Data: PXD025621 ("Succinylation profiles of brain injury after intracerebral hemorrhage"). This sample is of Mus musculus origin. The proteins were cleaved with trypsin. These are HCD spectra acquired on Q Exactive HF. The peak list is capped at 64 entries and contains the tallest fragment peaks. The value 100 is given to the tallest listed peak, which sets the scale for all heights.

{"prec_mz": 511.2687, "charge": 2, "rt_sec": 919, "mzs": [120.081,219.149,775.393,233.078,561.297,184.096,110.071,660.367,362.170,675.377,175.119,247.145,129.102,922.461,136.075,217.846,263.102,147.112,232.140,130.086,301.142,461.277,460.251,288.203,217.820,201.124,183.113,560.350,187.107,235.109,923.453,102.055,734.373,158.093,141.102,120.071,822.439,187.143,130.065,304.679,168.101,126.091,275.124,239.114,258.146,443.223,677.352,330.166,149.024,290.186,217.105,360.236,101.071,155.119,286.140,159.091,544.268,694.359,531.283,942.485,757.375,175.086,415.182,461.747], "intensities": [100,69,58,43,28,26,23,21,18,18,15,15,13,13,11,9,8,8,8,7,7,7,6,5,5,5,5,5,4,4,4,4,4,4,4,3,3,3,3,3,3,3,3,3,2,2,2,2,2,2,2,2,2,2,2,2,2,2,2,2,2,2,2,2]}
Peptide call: VFDVTK[+100.0160]GR
Probability correct: 99%
Mods: succinylation on K6; Theoretical neutral mass: 1020.5240 Da; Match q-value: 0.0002; Precursor neutral mass: 1020.523 Da; Order not shown by the fragments: none
Labelled peaks:
- 120.081: immonium F
- 219.149: a2
- 775.393: y6
- 561.297: y4
- 660.367: y5
- 362.170: b3
- 175.119: y1
- 247.145: b2
- 922.461: y7
- 263.102: FD internal
- 232.140: y2
- 460.251: y3
- 201.124: VT internal
- 183.113: VT-H2O internal
- 235.109: FD-CO internal
- 158.093: y1-NH3
- 258.146: K[+100.0160]G-CO internal
- 330.166: TK[+100.0160] internal
- 286.140: K[+100.0160]G internal